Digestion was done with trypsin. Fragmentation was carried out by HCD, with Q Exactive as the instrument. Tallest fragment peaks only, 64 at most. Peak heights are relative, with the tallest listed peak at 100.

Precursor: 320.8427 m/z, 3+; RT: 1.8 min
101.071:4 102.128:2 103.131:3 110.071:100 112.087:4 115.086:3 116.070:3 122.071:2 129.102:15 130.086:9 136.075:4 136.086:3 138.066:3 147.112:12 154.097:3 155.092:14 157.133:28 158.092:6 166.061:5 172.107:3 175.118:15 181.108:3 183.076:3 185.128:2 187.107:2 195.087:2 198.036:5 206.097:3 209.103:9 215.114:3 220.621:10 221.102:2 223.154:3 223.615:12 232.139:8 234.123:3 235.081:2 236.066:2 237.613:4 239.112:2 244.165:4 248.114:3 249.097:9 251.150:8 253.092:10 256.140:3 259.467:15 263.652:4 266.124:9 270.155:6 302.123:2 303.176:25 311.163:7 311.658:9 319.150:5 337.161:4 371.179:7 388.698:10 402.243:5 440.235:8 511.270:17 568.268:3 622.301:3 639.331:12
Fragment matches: 101.071 [imm. Q]; 110.071 [imm. H]; 112.087 [imm. R-17]; 157.133 [a2]; 158.092 [y1-17]; 175.118 [y1]; 181.108 [int(AH-28)]; 185.128 [b2]; 209.103 [int(AH)]; 215.114 [y2-17]; 220.621 [y4(2+)]; 223.154 [int(LH-28)]; 232.139 [y2]; 251.150 [int(LH)]; 256.140 [y5(2+)]; 259.467 [y7(3+)]; 266.124 [int(HQ)]; 303.176 [y3]; 311.658 [y6-17(2+)]; 337.161 [int(HQA)]; 388.698 [y7(2+)]; 440.235 [y4]; 511.270 [y5]; 622.301 [y6-17]; 639.331 [y6]
Best hit: ALHQAHAGR
ID confidence: confident, 99%
PTMs: none | Elemental formula: C40H65N17O11 | Precursor mass error: +1.4 ppm | Intensity explained: 62% | Precursor neutral mass: 959.506 Da | Residues the ladder does not order: A1-L2